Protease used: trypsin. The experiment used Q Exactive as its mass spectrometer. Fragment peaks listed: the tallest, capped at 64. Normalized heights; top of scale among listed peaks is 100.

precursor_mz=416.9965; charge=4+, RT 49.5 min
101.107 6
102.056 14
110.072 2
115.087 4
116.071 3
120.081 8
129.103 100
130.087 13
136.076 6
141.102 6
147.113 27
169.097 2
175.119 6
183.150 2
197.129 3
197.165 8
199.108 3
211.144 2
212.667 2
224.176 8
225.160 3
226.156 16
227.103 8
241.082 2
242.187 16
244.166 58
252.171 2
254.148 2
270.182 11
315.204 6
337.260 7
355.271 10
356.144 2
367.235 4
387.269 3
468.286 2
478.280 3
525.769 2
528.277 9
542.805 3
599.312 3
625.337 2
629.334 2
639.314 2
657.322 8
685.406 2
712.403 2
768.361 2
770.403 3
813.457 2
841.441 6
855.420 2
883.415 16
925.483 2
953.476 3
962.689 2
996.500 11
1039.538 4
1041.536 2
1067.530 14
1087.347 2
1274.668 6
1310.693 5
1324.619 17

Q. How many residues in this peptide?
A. 14 residues.

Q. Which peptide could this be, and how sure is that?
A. {"LKLPEEIREEIAPK": "confident"}

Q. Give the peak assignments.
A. {"129.103": "y1-H2O", "244.166": "y2", "147.113": "y1", "226.156": "y2-H2O", "242.187": "b2", "102.056": "Imm-E", "130.087": "y1-NH3", "355.271": "b3", "528.277": "internal EEIR", "224.176": "b2-H2O", "337.260": "b3-H2O", "315.204": "y3", "101.107": "Imm-K", "1310.693": "y11", "542.805": "y9++", "478.280": "y8++", "225.160": "b2-NH3", "356.144": "internal PEE", "468.286": "internal KLPE"}

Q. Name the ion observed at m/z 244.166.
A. m/z: 244.166 | Ion: y2 | Description: the last 2 residues (PK), charge 1+

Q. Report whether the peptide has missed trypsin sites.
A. No cut occurred after K2 and R8, so the count is 2.

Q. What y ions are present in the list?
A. y1, y2, y3, y8, y9 and y11.

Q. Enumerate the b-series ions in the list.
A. b2 and b3.